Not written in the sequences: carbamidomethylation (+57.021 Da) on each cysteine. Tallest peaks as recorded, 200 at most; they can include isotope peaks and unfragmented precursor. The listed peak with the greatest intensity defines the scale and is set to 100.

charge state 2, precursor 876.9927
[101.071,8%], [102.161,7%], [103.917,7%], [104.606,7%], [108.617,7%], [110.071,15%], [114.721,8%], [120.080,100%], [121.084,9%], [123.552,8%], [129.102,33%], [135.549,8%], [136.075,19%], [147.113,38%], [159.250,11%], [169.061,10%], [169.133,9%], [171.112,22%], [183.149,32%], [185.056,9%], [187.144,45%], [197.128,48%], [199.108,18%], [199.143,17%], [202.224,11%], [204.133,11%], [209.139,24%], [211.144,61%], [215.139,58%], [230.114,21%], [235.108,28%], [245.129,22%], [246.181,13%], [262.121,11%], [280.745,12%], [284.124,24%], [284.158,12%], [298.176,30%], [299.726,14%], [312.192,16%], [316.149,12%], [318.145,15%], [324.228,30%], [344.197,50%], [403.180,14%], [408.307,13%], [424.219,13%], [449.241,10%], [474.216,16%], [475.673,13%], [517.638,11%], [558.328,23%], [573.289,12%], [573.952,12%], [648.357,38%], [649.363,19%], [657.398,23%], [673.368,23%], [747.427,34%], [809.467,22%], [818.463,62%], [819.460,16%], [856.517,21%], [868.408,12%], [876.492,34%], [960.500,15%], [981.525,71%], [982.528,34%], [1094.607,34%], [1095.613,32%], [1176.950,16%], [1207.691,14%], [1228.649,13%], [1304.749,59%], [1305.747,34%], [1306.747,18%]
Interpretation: LTFSPLLYAVSTDVVK, toss-up; else ITFSPLLYAVSTDVVK, toss-up
Mass alone cannot separate the I and L versions.
Fragment matches for the leading candidate: immonium F 120.080, immonium F+i 121.084, y1-18 129.102, immonium Y 136.075, y1 147.113, AV internal 171.112, PL-28 internal 183.149, a2 187.144, b2-18 197.128, VV internal 199.143, PL internal 211.144, b2 215.139, FS internal 235.108, y2 246.181, SPL internal 298.176, TDV internal 316.149, PLL internal 324.228, b3-18 344.197, VSTD internal 403.180, b4 449.241, PLLYA internal 558.328, y6 648.357, y6+i 649.363, PLLYAV internal 657.398, y7 747.427, y8 818.463, y8+i 819.460, y9 981.525, y9+i 982.528, y10 1094.607, y10+i 1095.613, y11 1207.691, y12 1304.749, y12+i 1305.747, y12+2i 1306.747

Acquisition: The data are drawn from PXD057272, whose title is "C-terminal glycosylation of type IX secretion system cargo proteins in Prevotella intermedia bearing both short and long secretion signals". Taxonomy: Prevotella intermedia ATCC 25611 = DSM 20706. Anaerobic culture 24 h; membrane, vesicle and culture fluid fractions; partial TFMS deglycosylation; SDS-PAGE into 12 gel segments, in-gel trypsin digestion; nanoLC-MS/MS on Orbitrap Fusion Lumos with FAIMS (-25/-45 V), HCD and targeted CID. Conditions of this sample: strain: ATCC 25611; medium: brain-heart infusion and tryptic soy broth with hemin, vitamin K and cysteine; time: 24 h growth. Proteolysis: trypsin. Data were collected on Orbitrap Fusion Lumos.